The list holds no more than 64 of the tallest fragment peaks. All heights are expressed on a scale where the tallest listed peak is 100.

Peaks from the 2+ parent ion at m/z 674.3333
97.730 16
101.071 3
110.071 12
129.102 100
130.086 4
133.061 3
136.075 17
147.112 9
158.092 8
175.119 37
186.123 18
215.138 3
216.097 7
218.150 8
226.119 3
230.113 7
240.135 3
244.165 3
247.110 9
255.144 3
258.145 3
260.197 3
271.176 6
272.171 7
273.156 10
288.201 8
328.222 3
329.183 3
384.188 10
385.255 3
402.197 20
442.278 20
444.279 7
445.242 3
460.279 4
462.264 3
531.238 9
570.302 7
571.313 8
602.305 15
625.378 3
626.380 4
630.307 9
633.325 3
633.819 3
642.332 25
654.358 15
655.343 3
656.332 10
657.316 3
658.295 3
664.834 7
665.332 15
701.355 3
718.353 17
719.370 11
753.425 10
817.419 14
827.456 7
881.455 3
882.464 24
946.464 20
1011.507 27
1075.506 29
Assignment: SGKEEVM(+15.99)EGPLR
Estimated confidence: firm
Chemical formula: C55H94N16O21S; Mass error: +1.5 ppm; Share of listed intensity explained: 51%; From protein: Intercellular adhesion molecule 5 (Icam5, Q60625); Protein's organism: Mus musculus; Precursor neutral mass: 1346.652 Da; Order not fixed by the main ion series: S1-G2
Marked peaks: 175.119: y1 +R | 288.201: y2 +L | 385.255: y3 +P | 442.278: y4 +G | 571.313: y5 +E | 718.353: y6 +M(+15.99) | 817.419: y7 +V | 946.464: y8 +E | 1075.506: y9 +E | 602.305: y10(2+) +K | 273.156: b3 +SGK | 402.197: b4 +E | 531.238: b5 +E | 630.307: b6 +V | 158.092: y1-NH3 | 271.176: y2-NH3 | 654.358: y6-CH4SO | 753.425: y7-CH4SO | 882.464: y8-CH4SO | 1011.507: y9-CH4SO | 570.302: y10-CH4SO(2+) | 255.144: b3-H2O | 384.188: b4-H2O | 642.332: prec-CH4SO(2+)

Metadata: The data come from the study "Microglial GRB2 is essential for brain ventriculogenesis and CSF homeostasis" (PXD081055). Material from Mus musculus was analysed. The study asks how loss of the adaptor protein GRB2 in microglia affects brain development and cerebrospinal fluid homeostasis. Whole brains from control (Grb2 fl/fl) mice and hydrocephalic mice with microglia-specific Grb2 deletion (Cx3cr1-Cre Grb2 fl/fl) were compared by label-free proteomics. Experimental condition: material: whole brain; genotype: microglia-specific Grb2 knockout (Cx3cr1-Cre Grb2 fl/fl); health: hydrocephalus. enzyme=trypsin. Spectra from Q Exactive Plus, fragmentation method HCD.